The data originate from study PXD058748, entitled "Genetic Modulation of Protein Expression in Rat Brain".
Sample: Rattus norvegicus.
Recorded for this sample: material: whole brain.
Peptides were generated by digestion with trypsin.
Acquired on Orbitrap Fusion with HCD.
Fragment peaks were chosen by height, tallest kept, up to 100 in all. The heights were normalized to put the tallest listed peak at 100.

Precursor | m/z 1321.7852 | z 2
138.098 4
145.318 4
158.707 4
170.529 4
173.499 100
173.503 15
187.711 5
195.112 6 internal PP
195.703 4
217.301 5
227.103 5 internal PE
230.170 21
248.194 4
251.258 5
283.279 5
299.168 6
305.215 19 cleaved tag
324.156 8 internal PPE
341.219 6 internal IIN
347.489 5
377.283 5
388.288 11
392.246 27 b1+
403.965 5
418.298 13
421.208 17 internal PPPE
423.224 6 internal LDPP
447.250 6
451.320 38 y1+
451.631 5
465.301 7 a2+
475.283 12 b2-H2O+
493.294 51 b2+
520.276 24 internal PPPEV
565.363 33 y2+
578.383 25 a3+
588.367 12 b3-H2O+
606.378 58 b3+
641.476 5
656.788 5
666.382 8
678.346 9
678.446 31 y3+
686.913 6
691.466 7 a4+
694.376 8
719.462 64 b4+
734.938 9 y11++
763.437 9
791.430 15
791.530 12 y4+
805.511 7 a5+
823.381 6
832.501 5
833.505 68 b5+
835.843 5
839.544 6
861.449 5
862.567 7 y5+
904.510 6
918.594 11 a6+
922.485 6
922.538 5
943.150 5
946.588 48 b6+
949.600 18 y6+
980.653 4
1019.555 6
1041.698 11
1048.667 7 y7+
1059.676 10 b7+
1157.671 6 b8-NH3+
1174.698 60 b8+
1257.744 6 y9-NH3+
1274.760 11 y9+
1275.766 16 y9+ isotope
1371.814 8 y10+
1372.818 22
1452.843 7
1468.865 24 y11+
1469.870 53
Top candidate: (tmtpro)-STIINLLDPPPEVSALINK(tmtpro)
Estimated probability: 0.99
Other candidates: nothing close
Mods: a TMTpro tag on the N-terminus and a TMTpro tag on K19
Molecular formula: C108[13C]14H206N24[15N]4O35
Monoisotopic mass: 2641.5551 Da
Precursor mass error: +0.3 ppm
Backbone bonds with an ion: 17 of 18
Precursor neutral mass: 2641.556 Da
Order taken from the database: P11-E12